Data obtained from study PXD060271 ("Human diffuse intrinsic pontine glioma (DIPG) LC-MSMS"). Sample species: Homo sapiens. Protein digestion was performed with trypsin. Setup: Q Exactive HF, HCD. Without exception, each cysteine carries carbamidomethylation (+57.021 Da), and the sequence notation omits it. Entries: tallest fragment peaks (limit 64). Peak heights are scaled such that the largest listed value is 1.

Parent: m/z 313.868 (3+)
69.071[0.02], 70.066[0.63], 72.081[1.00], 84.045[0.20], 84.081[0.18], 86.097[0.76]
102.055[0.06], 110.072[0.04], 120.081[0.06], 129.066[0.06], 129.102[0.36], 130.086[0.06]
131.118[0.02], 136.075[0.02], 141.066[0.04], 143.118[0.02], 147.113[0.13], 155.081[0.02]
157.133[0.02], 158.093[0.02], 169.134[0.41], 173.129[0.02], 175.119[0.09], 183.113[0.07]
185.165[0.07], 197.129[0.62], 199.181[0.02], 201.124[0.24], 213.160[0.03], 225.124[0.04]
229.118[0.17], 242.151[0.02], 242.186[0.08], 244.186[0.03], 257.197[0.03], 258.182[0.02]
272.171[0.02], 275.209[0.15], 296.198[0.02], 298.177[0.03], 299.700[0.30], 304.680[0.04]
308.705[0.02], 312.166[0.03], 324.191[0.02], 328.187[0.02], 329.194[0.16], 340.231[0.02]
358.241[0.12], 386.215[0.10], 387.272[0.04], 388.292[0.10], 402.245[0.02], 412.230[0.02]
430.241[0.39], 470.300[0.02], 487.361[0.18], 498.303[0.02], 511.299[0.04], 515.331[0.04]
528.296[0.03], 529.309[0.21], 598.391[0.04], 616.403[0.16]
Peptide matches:
1) [Glu->pyro-Glu]-ELVEVIKK, 0.75
Identified fragments:
69.071[0.02] "unassigned", 70.066[0.63] "unassigned", 72.081[1.00] "immonium V", 84.045[0.20] "a1", 84.081[0.18] "immonium K-NH3", 86.097[0.76] "immonium L/I"
102.055[0.06] "immonium E", 110.072[0.04] "unassigned", 120.081[0.06] "unassigned", 129.066[0.06] "unassigned", 129.102[0.36] "y1-H2O", 130.086[0.06] "y1-NH3"
131.118[0.02] "unassigned", 136.075[0.02] "unassigned", 141.066[0.04] "unassigned", 143.118[0.02] "unassigned", 147.113[0.13] "y1", 155.081[0.02] "unassigned"
157.133[0.02] "unassigned", 158.093[0.02] "unassigned", 169.134[0.41] "unassigned", 173.129[0.02] "unassigned", 175.119[0.09] "unassigned", 183.113[0.07] "unassigned"
185.165[0.07] "internal-LV-CO", 197.129[0.62] "a2", 199.181[0.02] "unassigned", 201.124[0.24] "internal-VE-CO", 213.160[0.03] "internal-LV", 225.124[0.04] "b2"
229.118[0.17] "internal-VE", 242.151[0.02] "unassigned", 242.186[0.08] "internal-IK", 244.186[0.03] "y4++", 257.197[0.03] "y2-H2O", 258.182[0.02] "y2-NH3"
272.171[0.02] "unassigned", 275.209[0.15] "y2", 296.198[0.02] "a3", 298.177[0.03] "unassigned", 299.700[0.30] "y5-H2O++", 304.680[0.04] "unassigned"
308.705[0.02] "y5++", 312.166[0.03] "unassigned", 324.191[0.02] "b3", 328.187[0.02] "internal-VEV", 329.194[0.16] "unassigned", 340.231[0.02] "unassigned"
358.241[0.12] "y6++", 386.215[0.10] "unassigned", 387.272[0.04] "unassigned", 388.292[0.10] "y3", 402.245[0.02] "unassigned", 412.230[0.02] "unassigned"
430.241[0.39] "unassigned", 470.300[0.02] "p++", 487.361[0.18] "y4", 498.303[0.02] "unassigned", 511.299[0.04] "unassigned", 515.331[0.04] "unassigned"
528.296[0.03] "unassigned", 529.309[0.21] "unassigned", 598.391[0.04] "y5-H2O", 616.403[0.16] "y5"